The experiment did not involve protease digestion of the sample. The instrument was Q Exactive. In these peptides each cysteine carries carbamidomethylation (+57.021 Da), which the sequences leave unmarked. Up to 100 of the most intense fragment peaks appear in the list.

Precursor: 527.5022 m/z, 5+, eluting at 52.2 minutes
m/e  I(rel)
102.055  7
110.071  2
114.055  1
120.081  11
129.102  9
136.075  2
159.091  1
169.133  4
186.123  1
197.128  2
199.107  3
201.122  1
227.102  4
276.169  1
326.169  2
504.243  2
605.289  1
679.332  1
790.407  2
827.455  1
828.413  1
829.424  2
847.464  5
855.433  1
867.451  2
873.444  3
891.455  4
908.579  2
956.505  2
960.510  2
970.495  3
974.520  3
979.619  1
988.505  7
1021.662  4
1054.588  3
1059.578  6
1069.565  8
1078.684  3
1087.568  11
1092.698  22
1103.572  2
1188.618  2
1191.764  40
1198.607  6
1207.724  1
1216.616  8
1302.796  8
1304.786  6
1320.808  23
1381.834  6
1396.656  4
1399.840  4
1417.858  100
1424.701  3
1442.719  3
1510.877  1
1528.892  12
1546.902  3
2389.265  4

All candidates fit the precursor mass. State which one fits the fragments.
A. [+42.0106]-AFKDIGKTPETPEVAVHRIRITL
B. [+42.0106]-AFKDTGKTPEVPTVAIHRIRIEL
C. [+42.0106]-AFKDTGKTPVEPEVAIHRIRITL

C fits best.

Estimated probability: 99%
Ions assigned:
* 1417.858 = y12
* 1191.764 = y10
* 1320.808 = y11
* 1092.698 = y9
* 1528.892 = y13-H2O
* 120.081 = immonium F
* 1087.568 = b10
* 1216.616 = b11
* 1302.796 = y11-H2O
* 1069.565 = b10-H2O
* 988.505 = b9
* 102.055 = immonium E
* 1198.607 = b11-H2O
* 1059.578 = a10
* 1021.662 = y8
* 891.455 = b8
* 169.133 = internal-PV-CO
* 227.102 = internal-EP
* 1399.840 = y12-H2O
* 199.107 = internal-TP
* 1442.719 = b13
* 1546.902 = y13
* 970.495 = b9-H2O
* 1424.701 = b13-H2O
* 873.444 = b8-H2O
* 790.407 = b7
* 197.128 = internal-PV
* 1188.618 = a11
* 504.243 = b4
* 960.510 = a9
* 326.169 = internal-PVE
* 908.579 = y7
* 110.071 = immonium H
* 605.289 = b5
* 114.055 = b1
* 186.123 = internal-GK
* 276.169 = internal-FK